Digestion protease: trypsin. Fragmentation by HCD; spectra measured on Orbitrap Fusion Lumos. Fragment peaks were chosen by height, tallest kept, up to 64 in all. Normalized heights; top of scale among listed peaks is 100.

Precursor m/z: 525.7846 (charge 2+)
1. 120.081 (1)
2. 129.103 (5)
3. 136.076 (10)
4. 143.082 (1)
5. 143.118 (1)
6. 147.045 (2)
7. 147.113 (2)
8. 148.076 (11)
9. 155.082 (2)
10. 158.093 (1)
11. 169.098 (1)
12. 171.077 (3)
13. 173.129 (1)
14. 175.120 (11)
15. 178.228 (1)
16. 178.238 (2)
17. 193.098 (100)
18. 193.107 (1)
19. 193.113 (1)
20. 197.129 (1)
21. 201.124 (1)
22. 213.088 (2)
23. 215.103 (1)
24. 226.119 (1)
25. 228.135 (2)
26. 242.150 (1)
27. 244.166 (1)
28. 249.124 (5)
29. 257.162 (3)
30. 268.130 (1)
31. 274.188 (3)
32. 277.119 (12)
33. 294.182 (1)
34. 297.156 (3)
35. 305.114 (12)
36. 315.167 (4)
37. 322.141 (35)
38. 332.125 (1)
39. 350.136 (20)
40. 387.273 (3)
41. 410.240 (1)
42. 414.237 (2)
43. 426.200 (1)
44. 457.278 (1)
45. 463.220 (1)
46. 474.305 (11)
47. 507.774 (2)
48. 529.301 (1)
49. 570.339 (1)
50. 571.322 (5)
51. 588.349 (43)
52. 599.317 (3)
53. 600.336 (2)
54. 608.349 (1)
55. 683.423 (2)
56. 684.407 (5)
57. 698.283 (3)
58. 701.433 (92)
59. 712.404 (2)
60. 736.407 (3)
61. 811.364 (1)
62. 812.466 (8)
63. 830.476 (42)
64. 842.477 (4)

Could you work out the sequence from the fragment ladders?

With m/z 525.7846 and charge 2+, the precursor has a neutral mass of 1049.555 Da.

y ions: C-terminus first, starting mass water plus a proton (19.018):
y1 175.120: +156.102 = R
y2 274.188: +99.068 = V
y3 387.273: +113.085 = L/I
y4 474.305: +87.032 = S
y5 588.349: +114.044 = N
y6 701.433: +113.084 = L/I
y7 830.476: +129.043 = E
What is left from the last y ion to MH+: 220.09 = Y with the terminal +57.02

b series read N-terminus first; origin at a proton (1.007):
b2 350.136: +349.129 = a gap, perhaps W + Y
b3 463.220: +113.084 = L/I

Peptide match (cam)-YEINSLVR; calc. mass 1049.551 Da. Note that the steps do not separate L from I.

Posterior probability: 0.85
Assigned peaks: 175.120 -> y1 | 274.188 -> y2 | 387.273 -> y3 | 474.305 -> y4 | 588.349 -> y5 | 701.433 -> y6 | 830.476 -> y7 | 350.136 -> b2 | 463.220 -> b3 | 158.093 -> y1-NH3 | 257.162 -> y2-NH3 | 457.278 -> y4-NH3 | 570.339 -> y5-H2O | 571.322 -> y5-NH3 | 683.423 -> y6-H2O | 684.407 -> y6-NH3 | 812.466 -> y7-H2O | 332.125 -> b2-H2O | 193.098 -> a1 | 322.141 -> a2 | 173.129 -> SL-CO internal | 201.124 -> SL internal | 228.135 -> IN internal | 297.156 -> INS-H2O internal | 315.167 -> INS internal | 414.237 -> NSLV internal | 136.076 -> immonium Y